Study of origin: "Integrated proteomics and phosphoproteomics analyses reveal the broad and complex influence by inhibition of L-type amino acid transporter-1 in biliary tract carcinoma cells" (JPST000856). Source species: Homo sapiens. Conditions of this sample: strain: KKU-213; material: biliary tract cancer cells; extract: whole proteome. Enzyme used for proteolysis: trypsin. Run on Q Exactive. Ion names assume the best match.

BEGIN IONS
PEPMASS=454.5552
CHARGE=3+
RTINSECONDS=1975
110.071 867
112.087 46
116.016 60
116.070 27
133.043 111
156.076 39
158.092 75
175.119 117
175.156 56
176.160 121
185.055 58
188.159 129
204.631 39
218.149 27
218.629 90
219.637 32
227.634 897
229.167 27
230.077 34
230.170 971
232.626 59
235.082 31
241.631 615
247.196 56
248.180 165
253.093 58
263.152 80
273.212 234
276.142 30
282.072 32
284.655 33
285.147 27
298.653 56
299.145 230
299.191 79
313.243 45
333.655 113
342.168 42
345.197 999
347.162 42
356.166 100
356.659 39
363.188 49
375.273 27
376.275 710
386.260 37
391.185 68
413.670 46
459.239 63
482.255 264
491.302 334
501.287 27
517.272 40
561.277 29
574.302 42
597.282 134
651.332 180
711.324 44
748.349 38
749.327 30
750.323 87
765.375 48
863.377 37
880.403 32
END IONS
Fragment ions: y1 (376.275), y2 (491.302), y3 (651.332), y4 (765.375), y5 (880.403), b1 (345.197), b2 (482.255), b2++ (241.631), b3 (597.282), b3++ (299.145), b4 (711.324), b4++ (356.166), y4-NH3 (748.349), y5-NH3 (863.377), b2-H2O++ (232.626), b4-H2O++ (347.162), int(DN) (230.077), int(HD) (253.093), imm(H) (110.071), imm(C(cam)) (133.043), whole tag (230.170)
Assignment: (tmt)-N(deam)HDNC(cam)DK(tmt) (confidence 0.99)
Modified residues: a TMT 6/10/11-plex tag on the N-terminus, deamidation on N1, carbamidomethylation on C5 and a TMT 6/10/11-plex tag on K7
Formula: C49[13C]8H90N14[15N]2O20S
Theoretical neutral mass: 1360.6447 Da
Explained intensity: 63%
Cleavages seen: 6 of 6
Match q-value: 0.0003
Observed mass: 1360.644 Da